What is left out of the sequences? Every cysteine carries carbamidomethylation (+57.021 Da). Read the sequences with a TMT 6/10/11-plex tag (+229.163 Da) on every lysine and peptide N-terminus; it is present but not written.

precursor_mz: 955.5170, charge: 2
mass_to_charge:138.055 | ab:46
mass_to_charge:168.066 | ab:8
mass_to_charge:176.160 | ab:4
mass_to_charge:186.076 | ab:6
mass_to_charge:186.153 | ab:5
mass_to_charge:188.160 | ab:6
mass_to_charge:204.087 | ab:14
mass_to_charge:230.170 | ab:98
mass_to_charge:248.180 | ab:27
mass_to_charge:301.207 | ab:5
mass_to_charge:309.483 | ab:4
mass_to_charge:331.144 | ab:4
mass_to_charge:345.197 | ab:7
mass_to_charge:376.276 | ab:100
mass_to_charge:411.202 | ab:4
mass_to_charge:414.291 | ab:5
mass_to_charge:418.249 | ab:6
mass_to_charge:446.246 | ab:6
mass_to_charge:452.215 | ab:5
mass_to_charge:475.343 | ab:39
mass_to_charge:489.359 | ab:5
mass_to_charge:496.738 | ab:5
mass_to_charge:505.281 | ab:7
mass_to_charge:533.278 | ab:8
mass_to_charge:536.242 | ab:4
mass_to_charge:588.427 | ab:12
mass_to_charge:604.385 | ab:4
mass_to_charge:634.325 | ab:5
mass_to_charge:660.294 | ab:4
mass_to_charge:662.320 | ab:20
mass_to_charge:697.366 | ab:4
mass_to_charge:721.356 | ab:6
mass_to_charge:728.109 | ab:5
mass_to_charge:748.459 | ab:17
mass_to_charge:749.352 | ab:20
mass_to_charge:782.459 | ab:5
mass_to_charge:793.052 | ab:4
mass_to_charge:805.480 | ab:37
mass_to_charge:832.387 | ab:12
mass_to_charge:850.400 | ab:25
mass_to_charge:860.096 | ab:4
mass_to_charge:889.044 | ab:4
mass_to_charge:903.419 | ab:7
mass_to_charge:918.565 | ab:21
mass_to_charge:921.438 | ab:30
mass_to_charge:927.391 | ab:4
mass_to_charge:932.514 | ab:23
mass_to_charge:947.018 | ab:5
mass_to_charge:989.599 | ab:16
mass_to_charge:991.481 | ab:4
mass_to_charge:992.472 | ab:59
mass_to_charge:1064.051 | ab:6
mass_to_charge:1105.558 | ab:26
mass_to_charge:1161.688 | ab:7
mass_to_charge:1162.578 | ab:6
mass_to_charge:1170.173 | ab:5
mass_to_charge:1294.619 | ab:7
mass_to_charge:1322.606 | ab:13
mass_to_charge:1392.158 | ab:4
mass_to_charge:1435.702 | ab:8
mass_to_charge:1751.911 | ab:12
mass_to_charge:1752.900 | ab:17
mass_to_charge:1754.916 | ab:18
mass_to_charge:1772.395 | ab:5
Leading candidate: S[Formyl]TSESTAALGCLVK 80%
Observed mass: 1909.019 Da
Peak labels: 230.170 -> whole tag, 331.144 -> int(LGC), 345.197 -> b1, 376.276 -> y1, 418.249 -> a2, 446.246 -> b2, 475.343 -> y2, 505.281 -> a3, 533.278 -> b3, 588.427 -> y3, 634.325 -> a4, 662.320 -> b4, 721.356 -> a5, 748.459 -> y4, 749.352 -> b5, 805.480 -> y5, 832.387 -> b6-H2O, 850.400 -> b6, 903.419 -> b7-H2O, 918.565 -> y6, 921.438 -> b7, 989.599 -> y7, 992.472 -> b8, 1105.558 -> b9, 1161.688 -> y9, 1162.578 -> b10, 1294.619 -> a11, 1322.606 -> b11, 1435.702 -> b12

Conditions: Biological source: Homo sapiens. Experimental condition: material: lung tissue; clinical group: never-smoker lung adenocarcinoma without EGFR or ALK alteration; extract: tryptic peptides, high-pH reversed-phase fraction, global proteome; fraction: 22. enzyme=trypsin. Data were collected with HCD fragmentation on Q Exactive.